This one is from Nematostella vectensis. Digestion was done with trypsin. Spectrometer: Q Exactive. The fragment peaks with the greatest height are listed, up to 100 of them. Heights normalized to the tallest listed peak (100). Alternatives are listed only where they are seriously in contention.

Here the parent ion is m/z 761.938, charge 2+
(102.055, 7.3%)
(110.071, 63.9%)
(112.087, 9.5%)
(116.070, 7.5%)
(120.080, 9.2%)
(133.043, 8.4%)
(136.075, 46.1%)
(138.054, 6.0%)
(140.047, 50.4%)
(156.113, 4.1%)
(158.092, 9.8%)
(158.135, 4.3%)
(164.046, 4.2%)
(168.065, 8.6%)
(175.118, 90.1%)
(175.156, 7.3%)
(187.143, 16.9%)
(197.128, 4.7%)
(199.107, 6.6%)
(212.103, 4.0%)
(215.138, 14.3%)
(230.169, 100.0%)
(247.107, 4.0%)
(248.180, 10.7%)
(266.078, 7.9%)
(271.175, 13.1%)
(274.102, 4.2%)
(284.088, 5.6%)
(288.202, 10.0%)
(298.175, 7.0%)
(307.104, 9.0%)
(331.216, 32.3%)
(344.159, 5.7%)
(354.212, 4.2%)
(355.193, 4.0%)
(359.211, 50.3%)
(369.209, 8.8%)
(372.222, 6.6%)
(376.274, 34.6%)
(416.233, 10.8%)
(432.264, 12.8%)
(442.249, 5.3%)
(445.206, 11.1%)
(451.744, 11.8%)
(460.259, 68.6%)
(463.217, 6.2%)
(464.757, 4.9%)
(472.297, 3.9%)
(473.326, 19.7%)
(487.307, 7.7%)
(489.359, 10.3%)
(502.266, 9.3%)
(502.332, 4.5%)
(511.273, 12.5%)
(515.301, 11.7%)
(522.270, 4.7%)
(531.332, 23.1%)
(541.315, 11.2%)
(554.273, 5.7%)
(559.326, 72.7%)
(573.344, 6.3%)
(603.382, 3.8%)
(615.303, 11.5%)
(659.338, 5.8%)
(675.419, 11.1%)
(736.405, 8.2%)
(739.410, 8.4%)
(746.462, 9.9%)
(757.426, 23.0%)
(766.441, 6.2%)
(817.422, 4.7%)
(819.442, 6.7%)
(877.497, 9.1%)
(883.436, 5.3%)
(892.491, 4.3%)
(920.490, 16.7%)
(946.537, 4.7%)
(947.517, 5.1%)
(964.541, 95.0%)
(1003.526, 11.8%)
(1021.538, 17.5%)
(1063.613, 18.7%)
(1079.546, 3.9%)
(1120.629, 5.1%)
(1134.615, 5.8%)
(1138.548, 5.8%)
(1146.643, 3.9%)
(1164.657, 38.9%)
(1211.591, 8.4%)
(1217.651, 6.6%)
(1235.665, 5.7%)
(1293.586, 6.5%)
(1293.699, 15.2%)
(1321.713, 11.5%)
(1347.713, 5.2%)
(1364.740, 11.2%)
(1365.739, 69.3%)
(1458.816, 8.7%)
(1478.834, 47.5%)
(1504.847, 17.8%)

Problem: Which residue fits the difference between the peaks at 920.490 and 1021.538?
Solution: gap=101.048; residue=threonine (T); residue mass=101.048

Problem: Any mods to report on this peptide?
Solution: Yes. Modification(s): a TMT 6/10/11-plex tag on the N-terminus.

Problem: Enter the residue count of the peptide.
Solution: Residue count: 11.

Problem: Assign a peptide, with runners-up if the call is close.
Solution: [+229.1629]-ETVPTYTLTIR (confidence 99%)

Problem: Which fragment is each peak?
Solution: 175.118 is y1 | 288.202 is y2 | 502.332 is y4 | 603.382 is y5 | 766.441 is y6 | 964.541 is y8 | 1063.613 is y9 | 1164.657 is y10 | 359.211 is b1 | 460.259 is b2 | 559.326 is b3 | 757.426 is b5 | 920.490 is b6 | 1021.538 is b7 | 1134.615 is b8 | 1235.665 is b9 | 158.092 is y1-17 | 271.175 is y2-17 | 372.222 is y3-17 | 946.537 is y8-18 | 947.517 is y8-17 | 1146.643 is y10-18 | 442.249 is b2-18 | 541.315 is b3-18 | 739.410 is b5-18 | 1003.526 is b7-18 | 1217.651 is b9-18 | 331.216 is a1 | 432.264 is a2 | 531.332 is a3 | 892.491 is a6 | 187.143 is internal TL-28 | 197.128 is internal VP | 199.107 is internal PT | 215.138 is internal TL | 298.175 is internal TVP | 463.217 is internal PTYT | 102.055 is imm(E) | 112.087 is imm(R-17) | 136.075 is imm(Y) | 230.169 is cleaved tag

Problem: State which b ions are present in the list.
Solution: b1, b2, b3, b5, b6, b7, b8 and b9.

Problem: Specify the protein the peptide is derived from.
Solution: Hedgehog protein (A9UIA7), residues 1981 to 1991 (not unique: other genes encoding it, 1).

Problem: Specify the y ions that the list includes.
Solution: y1, y2, y4, y5, y6, y8, y9 and y10.